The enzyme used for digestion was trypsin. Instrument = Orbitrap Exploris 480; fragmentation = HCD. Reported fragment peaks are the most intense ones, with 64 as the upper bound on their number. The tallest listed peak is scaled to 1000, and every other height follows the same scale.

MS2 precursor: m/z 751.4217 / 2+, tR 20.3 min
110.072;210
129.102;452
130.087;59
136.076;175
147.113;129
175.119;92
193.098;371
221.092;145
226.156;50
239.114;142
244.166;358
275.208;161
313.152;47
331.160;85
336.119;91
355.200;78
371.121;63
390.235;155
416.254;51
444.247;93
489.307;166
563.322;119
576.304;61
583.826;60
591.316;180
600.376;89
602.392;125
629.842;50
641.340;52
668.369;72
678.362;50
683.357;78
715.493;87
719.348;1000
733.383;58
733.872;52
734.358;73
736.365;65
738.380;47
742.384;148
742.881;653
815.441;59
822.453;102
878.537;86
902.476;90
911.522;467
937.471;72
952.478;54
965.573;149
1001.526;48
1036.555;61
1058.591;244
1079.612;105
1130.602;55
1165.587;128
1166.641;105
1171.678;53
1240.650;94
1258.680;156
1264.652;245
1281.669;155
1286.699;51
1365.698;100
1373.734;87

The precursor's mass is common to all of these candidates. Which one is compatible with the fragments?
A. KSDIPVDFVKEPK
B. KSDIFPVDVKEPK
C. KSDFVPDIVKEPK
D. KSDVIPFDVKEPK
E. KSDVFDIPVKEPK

Answer: B
Number of matched b and y ions: 14 for A, 16 for B, 12 for C, 12 for D and 12 for E.

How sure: 99%
Fragment annotation:
m/z 129.102: y1-H2O
m/z 130.087: y1-NH3
m/z 147.113: y1
m/z 226.156: y2-H2O
m/z 244.166: y2
m/z 313.152: b3-H2O
m/z 331.160: b3
m/z 355.200: y3-H2O
m/z 416.254: a4
m/z 444.247: b4
m/z 563.322: a5
m/z 591.316: b5
m/z 600.376: y5
m/z 629.842: b11++
m/z 678.362: b12++
m/z 902.476: b8
m/z 911.522: y8
m/z 1001.526: b9
m/z 1058.591: y9
m/z 1171.678: y10
m/z 1240.650: b11-H2O
m/z 1258.680: b11
m/z 1286.699: y11
m/z 1373.734: y12
Likely interfering peptide: GYDSNSYLIVDKK [z=2] - b2 221.092, y2 275.208, b3 336.119, y3 390.235, y4 489.307, y5 602.392, y7 878.537, y8 965.573, y9 1079.612, y10 1166.641, y11 1281.669